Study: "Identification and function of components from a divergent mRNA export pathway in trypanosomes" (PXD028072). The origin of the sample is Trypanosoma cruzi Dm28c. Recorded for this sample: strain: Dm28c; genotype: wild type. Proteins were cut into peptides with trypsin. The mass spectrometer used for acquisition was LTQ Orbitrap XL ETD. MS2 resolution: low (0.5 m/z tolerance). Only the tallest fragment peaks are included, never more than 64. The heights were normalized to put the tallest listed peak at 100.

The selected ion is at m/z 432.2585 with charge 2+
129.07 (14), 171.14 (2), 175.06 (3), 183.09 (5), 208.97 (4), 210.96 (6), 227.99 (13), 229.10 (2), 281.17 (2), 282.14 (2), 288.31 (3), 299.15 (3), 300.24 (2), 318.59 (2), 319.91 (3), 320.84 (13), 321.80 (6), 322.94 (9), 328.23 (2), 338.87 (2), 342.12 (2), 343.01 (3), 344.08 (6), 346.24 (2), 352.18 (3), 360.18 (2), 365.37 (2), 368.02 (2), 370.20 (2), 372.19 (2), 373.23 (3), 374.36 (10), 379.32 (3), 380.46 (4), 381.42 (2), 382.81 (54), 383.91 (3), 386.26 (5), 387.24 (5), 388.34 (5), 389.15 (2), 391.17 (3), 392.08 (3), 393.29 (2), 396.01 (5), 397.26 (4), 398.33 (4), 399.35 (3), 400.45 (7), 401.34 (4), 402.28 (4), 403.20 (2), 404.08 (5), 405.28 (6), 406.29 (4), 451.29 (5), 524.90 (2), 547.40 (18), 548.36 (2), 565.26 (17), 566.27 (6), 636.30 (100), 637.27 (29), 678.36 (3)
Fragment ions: y5 636.30, y6²⁺ 382.81, y5+i 637.27, y4 565.26, b2 227.99, y4+i 566.27, y3 451.29, b3 299.15, y2 288.31, y1 175.06, b3-H2O 281.17
Proposed sequence: VKANYIR
Probability correct: 99%
PTMs: none; Molecular formula: C39H66N12O10; Mass error: -0.0 ppm; Matched intensity: 52%; Source protein: 60S ribosomal protein L14 (TCDM_13818, V5D9P7); Residues: 2-8; Species: Trypanosoma cruzi